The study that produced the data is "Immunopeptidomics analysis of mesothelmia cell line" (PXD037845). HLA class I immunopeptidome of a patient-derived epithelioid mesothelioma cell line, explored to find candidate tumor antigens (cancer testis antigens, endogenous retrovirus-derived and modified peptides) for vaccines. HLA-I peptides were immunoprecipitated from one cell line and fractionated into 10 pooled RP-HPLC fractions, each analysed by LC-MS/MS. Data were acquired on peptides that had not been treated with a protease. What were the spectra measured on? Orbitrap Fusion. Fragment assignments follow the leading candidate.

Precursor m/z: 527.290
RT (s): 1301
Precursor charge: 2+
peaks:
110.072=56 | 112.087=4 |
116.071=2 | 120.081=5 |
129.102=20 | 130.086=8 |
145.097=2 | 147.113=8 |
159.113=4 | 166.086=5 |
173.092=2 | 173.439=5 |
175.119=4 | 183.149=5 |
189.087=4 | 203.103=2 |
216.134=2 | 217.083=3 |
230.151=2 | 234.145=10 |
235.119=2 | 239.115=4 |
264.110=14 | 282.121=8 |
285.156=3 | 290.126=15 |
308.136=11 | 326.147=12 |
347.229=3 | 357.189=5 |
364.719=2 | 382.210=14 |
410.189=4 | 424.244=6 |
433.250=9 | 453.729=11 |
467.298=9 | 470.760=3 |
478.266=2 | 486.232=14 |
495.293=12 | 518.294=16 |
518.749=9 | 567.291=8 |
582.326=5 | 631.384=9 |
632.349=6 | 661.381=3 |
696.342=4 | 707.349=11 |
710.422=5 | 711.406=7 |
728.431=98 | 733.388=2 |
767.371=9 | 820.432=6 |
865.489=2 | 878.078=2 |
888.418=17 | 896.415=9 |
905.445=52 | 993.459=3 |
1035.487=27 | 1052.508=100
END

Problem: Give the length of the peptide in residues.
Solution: The peptide is 10 residues long.

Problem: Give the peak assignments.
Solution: y1 147.113, y2 234.145, y3 347.229, y5 518.294, y6 631.384, y7 728.431, y7++ 364.719, y8 865.489, y8++ 433.250, b2 189.087, b3 326.147, b7 707.349, b8 820.432, y1-H2O 129.102, y1-NH3 130.086, y2-H2O 216.134, y7-H2O 710.422, y7-NH3 711.406, y8-H2O++ 424.244, b3-H2O 308.136, int(IGN) 285.156, int(PIGN) 382.210, int(PIGNL) 495.293, int(PIGNLS) 582.326, imm. H 110.072

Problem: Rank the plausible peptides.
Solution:
- STHPIGNLSK | 0.99

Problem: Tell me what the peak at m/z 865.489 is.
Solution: It is y8 at m/z 865.489: the last 8 residues (HPIGNLSK), charge 1+.

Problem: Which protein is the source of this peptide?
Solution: Mediator of RNA polymerase II transcription subunit 14 (MED14, O60244), residues 526 to 535.

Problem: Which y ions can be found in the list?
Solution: y1, y2, y3, y5, y6, y7 and y8.

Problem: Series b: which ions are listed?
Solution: b2, b3, b7 and b8.